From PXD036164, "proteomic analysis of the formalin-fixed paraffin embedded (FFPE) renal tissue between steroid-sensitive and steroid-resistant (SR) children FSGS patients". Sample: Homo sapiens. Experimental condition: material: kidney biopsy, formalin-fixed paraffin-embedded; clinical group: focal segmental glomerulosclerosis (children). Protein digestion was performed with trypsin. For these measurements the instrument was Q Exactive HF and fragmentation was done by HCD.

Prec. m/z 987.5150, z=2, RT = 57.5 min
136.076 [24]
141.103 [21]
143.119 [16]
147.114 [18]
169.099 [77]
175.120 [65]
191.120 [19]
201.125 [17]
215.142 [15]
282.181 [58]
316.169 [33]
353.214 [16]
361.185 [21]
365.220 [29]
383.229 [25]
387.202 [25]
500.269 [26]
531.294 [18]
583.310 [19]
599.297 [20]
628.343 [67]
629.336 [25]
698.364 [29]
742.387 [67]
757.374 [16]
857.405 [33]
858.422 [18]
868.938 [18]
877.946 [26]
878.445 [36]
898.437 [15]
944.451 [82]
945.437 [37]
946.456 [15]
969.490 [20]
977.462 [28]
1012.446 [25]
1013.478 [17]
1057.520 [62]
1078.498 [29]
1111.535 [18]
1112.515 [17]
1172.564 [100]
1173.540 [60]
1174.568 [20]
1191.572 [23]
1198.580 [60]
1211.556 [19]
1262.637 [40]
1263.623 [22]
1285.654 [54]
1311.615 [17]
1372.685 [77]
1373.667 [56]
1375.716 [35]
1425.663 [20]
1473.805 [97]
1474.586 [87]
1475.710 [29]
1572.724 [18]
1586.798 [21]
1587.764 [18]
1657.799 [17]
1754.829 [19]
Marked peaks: y1 175.120; y3 361.185; y5 531.294; y6 628.343; y7 742.387; y8 857.405; y9 944.451; y10 1057.520; y11 1172.564; y12 1285.654; y13 1372.685; y15 1586.798; y17²⁺ 877.946; b3 316.169; b4 387.202; y17-H2O²⁺ 868.938; b14-NH3 1425.663; a2 191.120; int. PAL 282.181; int. PALT 383.229; y17²⁺ 13C 878.445
Top candidate: AFPALTSLDLSDNPGLGER via the M+1 peak
ID confidence: 90%
Monoisotopic mass: 1971.9902 Da; Explained intensity: 43%; Observed mass: 1973.015 Da (M+1 peak); Order taken from the database: A1-F2, L5-T6, G15-L16, G17-E18